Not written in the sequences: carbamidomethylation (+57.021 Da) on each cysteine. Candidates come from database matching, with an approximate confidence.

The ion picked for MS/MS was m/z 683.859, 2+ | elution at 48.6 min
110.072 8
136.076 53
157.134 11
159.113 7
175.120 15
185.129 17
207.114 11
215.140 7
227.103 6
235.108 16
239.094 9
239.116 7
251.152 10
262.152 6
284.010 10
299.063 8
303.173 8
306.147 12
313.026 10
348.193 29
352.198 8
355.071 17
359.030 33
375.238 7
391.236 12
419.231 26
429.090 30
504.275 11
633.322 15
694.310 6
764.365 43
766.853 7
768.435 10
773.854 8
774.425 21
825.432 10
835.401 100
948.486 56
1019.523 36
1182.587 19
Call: LAYAIAMEEISR
How sure: very high, 99%
Molecular formula: C60H99N15O19S
Theoretical neutral mass: 1365.6962 Da
Cleavages seen: 10 of 11
Protein: Short-chain specific acyl-CoA dehydrogenase, mitochondrial (ACADS, P16219)
Position in protein: 96-107
Protein's organism: Homo sapiens
Ions assigned:
110.072 8 ?
136.076 53 Y immonium
157.134 11 a2
159.113 7 ?
175.120 15 y1
185.129 17 b2
207.114 11 internal AY-CO
215.140 7 ?
227.103 6 ?
235.108 16 internal AY
239.094 9 ?
239.116 7 ?
251.152 10 ?
262.152 6 y2
284.010 10 ?
299.063 8 ?
303.173 8 ?
306.147 12 internal AYA
313.026 10 ?
348.193 29 b3
352.198 8 ?
355.071 17 ?
359.030 33 ?
375.238 7 y3
391.236 12 a4
419.231 26 b4
429.090 30 ?
504.275 11 y4
633.322 15 y5
694.310 6 ?
764.365 43 y6
766.853 7 ?
768.435 10 ?
773.854 8 ?
774.425 21 ?
825.432 10 ?
835.401 100 y7
948.486 56 y8
1019.523 36 y9
1182.587 19 y10

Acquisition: Material from Homo sapiens was analysed. The peptide ions were fragmented by HCD.